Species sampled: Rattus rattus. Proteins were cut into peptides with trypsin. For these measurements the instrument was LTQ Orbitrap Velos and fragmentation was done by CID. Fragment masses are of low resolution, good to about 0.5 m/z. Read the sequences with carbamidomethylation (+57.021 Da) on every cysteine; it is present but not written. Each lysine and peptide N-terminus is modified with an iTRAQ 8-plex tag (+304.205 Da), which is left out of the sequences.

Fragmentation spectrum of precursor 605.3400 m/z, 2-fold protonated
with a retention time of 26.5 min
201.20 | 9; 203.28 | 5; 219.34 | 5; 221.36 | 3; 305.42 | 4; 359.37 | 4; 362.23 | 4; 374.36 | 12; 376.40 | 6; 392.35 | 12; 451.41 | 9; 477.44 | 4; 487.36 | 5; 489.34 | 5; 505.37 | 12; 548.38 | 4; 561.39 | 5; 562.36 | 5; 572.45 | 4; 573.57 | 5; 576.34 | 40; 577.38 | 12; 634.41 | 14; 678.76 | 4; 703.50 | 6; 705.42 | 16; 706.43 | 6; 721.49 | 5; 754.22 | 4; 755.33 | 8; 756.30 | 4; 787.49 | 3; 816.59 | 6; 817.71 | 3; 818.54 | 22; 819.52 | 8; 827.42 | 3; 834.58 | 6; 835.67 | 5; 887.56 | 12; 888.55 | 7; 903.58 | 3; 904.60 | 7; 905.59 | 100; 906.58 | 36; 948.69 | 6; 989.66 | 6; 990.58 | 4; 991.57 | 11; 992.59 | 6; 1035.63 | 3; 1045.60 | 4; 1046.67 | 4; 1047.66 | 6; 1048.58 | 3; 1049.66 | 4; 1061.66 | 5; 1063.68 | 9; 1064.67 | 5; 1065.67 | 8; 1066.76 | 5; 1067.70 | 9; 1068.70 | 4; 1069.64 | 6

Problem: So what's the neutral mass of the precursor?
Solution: 1208.665 Da = 2 × (m/z − 1.00728).

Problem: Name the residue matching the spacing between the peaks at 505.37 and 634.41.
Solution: With a residue mass of 129.04, glutamate (E) matches the gap of 129.04.

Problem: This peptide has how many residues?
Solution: Its length is 8 residues.

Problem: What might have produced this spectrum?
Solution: SLESINSR (0.99)

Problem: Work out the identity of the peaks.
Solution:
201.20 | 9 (?); 203.28 | 5 (?); 219.34 | 5 (?); 221.36 | 3 (?); 305.42 | 4 (?); 359.37 | 4 (?); 362.23 | 4 (?); 374.36 | 12 (?); 376.40 | 6 (y3); 392.35 | 12 (b1); 451.41 | 9 (?); 477.44 | 4 (a2); 487.36 | 5 (b2-H2O); 489.34 | 5 (y4); 505.37 | 12 (b2); 548.38 | 4 (?); 561.39 | 5 (?); 562.36 | 5 (?); 572.45 | 4 (?); 573.57 | 5 (?); 576.34 | 40 (y5); 577.38 | 12 (y5 iso1); 634.41 | 14 (b3); 678.76 | 4 (?); 703.50 | 6 (b4-H2O); 705.42 | 16 (y6); 706.43 | 6 (y6 iso1); 721.49 | 5 (b4); 754.22 | 4 (?); 755.33 | 8 (?); 756.30 | 4 (?); 787.49 | 3 (?); 816.59 | 6 (b5-H2O); 817.71 | 3 (b5-H2O iso1); 818.54 | 22 (y7); 819.52 | 8 (y7 iso1); 827.42 | 3 (?); 834.58 | 6 (b5); 835.67 | 5 (?); 887.56 | 12 (?); 888.55 | 7 (?); 903.58 | 3 (?); 904.60 | 7 (?); 905.59 | 100 (?); 906.58 | 36 (?); 948.69 | 6 (b6); 989.66 | 6 (?); 990.58 | 4 (?); 991.57 | 11 (?); 992.59 | 6 (?); 1035.63 | 3 (b7); 1045.60 | 4 (?); 1046.67 | 4 (?); 1047.66 | 6 (?); 1048.58 | 3 (?); 1049.66 | 4 (?); 1061.66 | 5 (?); 1063.68 | 9 (?); 1064.67 | 5 (?); 1065.67 | 8 (?); 1066.76 | 5 (?); 1067.70 | 9 (?); 1068.70 | 4 (?); 1069.64 | 6 (?)

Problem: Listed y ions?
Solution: y3, y4, y5, y6 and y7.

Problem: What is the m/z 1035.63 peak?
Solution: The peak at m/z 1035.63 is b7: the first 7 residues (SLESINS), charge 1+.

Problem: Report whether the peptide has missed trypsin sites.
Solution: None present.